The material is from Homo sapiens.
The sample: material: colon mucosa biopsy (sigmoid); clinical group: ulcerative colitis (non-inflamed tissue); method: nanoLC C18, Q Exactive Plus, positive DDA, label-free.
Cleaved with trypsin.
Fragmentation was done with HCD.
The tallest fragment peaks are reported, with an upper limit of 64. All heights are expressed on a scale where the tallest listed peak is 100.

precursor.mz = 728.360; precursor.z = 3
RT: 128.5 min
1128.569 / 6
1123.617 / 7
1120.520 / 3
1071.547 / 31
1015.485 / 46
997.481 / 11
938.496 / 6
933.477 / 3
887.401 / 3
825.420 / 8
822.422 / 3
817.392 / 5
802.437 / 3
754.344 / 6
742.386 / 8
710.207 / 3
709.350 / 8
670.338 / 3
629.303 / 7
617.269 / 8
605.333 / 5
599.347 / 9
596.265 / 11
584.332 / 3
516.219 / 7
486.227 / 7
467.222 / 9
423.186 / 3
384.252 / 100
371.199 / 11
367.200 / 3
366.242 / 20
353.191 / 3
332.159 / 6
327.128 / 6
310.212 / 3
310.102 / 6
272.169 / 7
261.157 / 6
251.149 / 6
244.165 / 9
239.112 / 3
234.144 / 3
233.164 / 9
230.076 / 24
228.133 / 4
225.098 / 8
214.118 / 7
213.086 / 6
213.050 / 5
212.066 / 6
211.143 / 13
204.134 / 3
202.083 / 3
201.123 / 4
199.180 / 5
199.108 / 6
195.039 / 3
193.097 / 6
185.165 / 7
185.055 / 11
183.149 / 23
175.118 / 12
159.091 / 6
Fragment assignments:
234.144 y_2 +SK
371.199 y_3 +H
486.227 y_4 +D
617.269 y_5 +M
817.392 y_7 +TV
1015.485 y_9 +PT
1128.569 y_10 +L
230.076 b_2 +DN
327.128 b_3 +P
353.191 y_3-18
997.481 y_9-18
212.066 b_2-18
213.050 b_2-17
310.102 b_3-17
423.186 b_4-17
202.083 a_2
310.212 int PLV
516.219 int NYTH
Ranking:
1. DNPLVNYTHLPTTVMDHSK selected as M+1: 0.90
Modified residues: none
Calculated mass: 2181.0525 Da
Explained intensity: 27%
Bonds covered: 9 of 18
Observed mass: 2182.058 Da (M+1 peak)
Residues the ladder does not order: D1-N2, L4-H9, P11-T12, T13-V14, S18-K19